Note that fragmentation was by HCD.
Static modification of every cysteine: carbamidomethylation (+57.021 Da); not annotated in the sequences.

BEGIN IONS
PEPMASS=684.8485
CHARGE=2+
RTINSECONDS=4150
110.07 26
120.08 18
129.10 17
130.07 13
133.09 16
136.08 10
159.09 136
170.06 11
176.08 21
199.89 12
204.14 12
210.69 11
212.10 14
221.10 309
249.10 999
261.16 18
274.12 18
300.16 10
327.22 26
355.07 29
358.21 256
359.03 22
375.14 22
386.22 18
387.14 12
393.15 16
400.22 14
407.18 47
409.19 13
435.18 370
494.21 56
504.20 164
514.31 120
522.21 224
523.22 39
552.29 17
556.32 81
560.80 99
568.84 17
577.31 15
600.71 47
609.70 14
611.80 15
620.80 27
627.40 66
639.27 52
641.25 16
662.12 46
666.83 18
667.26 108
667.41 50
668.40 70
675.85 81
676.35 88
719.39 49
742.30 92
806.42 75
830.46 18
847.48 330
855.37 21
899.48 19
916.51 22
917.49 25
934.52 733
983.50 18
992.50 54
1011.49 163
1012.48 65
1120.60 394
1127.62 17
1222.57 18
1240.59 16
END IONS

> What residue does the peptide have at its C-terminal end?
Lysine, i.e. K.

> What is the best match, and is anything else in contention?
(-17.03)-QHWSYGLRPGGK
Assignment confidence: 99%

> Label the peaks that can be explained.
249.10 is b2 | 934.52 is y9 | 1120.60 is y10 | 435.18 is b3 | 847.48 is y8 | 221.10 is a2 | 358.21 is y4 | 522.21 is b4 | 504.20 is b4-H2O | 1011.49 is b8 | 159.09 is imm. W | 514.31 is y5 | 667.26 is b5-H2O | 560.80 is y10++ | 742.30 is b6 | 676.35 is parent-H2O++ M+1 | 675.85 is parent-H2O++ | 627.40 is y6 | 407.18 is a3 | 110.07 is imm. H | 327.22 is int GLR | 917.49 is y9-NH3 | 916.51 is y9-H2O | 855.37 is b7 | 1222.57 is b11 | 274.12 is int WS | 830.46 is y8-NH3 | 261.16 is y3 | 552.29 is y10-NH3++ | 129.10 is y1-H2O | 611.80 is b11++ | 212.10 is int PGG | 204.14 is y2 | 136.08 is imm. Y